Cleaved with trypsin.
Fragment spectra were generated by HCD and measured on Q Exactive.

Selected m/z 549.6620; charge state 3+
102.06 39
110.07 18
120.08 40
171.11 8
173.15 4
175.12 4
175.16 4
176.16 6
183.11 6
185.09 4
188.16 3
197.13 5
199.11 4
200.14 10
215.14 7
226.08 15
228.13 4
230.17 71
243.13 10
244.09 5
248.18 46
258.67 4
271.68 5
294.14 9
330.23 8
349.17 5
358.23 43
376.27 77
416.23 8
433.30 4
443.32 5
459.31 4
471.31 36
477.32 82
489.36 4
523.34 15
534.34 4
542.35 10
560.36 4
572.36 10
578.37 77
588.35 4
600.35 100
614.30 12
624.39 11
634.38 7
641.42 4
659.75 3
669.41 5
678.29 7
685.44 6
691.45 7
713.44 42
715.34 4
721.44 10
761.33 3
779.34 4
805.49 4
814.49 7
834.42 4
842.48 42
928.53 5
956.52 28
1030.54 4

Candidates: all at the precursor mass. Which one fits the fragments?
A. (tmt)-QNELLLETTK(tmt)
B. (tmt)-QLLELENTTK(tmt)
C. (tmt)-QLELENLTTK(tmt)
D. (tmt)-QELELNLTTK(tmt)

Candidate C, (tmt)-QLELENLTTK(tmt).

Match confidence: 0.99
Fragment ions: 102.06 -> imm E, 197.13 -> LT-H2O internal, 200.14 -> NL-CO internal, 215.14 -> LT internal, 226.08 -> EN-H2O internal, 228.13 -> NL internal, 230.17 -> intact tag, 243.13 -> LE internal, 244.09 -> EN internal, 330.23 -> a1, 358.23 -> b1, 376.27 -> y1, 443.32 -> a2, 459.31 -> y2-H2O, 471.31 -> b2, 477.32 -> y2, 560.36 -> y3-H2O, 572.36 -> a3, 578.37 -> y3, 600.35 -> b3, 685.44 -> a4, 691.45 -> y4, 713.44 -> b4, 805.49 -> y5, 814.49 -> a5, 842.48 -> b5, 928.53 -> a6, 956.52 -> b6